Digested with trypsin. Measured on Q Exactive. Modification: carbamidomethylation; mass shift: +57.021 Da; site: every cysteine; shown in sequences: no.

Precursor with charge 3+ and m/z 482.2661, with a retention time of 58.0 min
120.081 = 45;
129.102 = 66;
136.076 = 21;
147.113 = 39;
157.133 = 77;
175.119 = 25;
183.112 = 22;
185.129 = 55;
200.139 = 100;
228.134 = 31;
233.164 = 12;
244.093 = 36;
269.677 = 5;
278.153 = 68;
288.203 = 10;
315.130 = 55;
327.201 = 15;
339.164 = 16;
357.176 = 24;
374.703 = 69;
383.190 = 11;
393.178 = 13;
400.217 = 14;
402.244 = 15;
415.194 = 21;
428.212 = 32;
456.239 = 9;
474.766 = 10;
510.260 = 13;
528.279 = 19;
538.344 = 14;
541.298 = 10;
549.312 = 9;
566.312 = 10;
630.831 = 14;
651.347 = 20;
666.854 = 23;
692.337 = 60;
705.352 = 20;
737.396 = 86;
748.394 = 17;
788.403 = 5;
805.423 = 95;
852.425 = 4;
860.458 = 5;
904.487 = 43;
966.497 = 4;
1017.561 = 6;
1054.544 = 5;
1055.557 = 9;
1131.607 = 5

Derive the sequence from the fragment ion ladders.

For precursor m/z 482.2661 and charge 3+: neutral mass 1443.776 Da.

The y series goes from the C-terminus, and its starting value is water plus a proton (19.018):
y1 147.113: +128.095 = K
y2 278.153: +131.040 = M
y3 393.178: +115.025 = D
y 692.337: +299.159 = a gap, perhaps L/I + W
y 805.423: +113.086 = L/I
y 904.487: +99.064 = V
y 1017.561: +113.074 = L/I
y 1131.607: +114.046 = N
From: last y ion; to: whole peptide (MH+); difference: 313.18 = a gap, left open

b series, read from the N-terminus, beginning at a proton (1.007):
b2 185.129: +184.122 = a gap, perhaps A + L/I
b4 428.212: +243.083 = a gap, perhaps D + Q, or E + N, or G + W
b5 541.298: +113.086 = L/I

Joining the ladders at b 185.129 and y 1131.607: 129.06 = E

So far the sequence reads [184.122 Da]ENLVL[299.159 Da]DMK, with masses in place of the unread parts. Each L may be isoleucine.

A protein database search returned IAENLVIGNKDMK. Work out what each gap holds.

- IA: calculated 184.121, observed 184.122
- GNK: calculated 299.159, observed 299.159
Whole peptide: calculated 1443.776 Da, measured 1443.776.

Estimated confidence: high
Fragment ions:
805.423	y7
157.133	a2
278.153	y2
129.102	y1-H2O
692.337	y6
315.130	internal AEN
185.129	b2
904.487	y8
147.113	y1
428.212	b4
357.176	internal ENL
415.194	internal GNKD
339.164	internal ENL-H2O
327.201	internal NLV
400.217	a4
630.831	y11++
393.178	y3
541.298	b5
566.312	y10++
1017.561	y9
1131.607	y10
788.403	y7-NH3